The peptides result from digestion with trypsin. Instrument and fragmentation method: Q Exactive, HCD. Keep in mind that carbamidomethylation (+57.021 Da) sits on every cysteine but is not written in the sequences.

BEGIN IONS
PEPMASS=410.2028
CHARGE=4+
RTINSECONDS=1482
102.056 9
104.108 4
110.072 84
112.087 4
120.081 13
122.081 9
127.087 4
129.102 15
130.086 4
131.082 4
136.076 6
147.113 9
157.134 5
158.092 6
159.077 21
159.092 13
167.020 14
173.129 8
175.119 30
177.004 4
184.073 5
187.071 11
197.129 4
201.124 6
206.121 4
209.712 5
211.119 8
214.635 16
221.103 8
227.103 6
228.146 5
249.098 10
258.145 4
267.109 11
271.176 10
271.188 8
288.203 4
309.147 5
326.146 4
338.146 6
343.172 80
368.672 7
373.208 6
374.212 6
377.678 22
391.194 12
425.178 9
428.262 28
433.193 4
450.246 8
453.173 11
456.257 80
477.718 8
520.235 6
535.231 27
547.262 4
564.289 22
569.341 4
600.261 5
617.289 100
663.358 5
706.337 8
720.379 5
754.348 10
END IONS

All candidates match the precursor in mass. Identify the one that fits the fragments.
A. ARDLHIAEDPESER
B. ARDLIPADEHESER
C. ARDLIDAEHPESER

Answer: C, ARDLIDAEHPESER.

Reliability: very strong, 99%
Peak assignments:
175.119 → y1
391.194 → y3
520.235 → y4
617.289 → y5
309.147 → y5 2+
754.348 → y6
377.678 → y6 2+
477.718 → y8 2+
535.231 → y9 2+
228.146 → b2
343.172 → b3
456.257 → b4
569.341 → b5
158.092 → y1-NH3
600.261 → y5-NH3
368.672 → y6-H2O 2+
433.193 → y7-H2O 2+
211.119 → b2-NH3
326.146 → b3-NH3
428.262 → a4
159.077 → internal-DA-CO
187.071 → internal-DA
227.103 → internal-PE
249.098 → internal-EH-H2O
267.109 → internal-EH
338.146 → internal-AEH
453.173 → internal-DAEH
102.056 → imm. E
110.072 → imm. H
112.087 → imm. R-NH3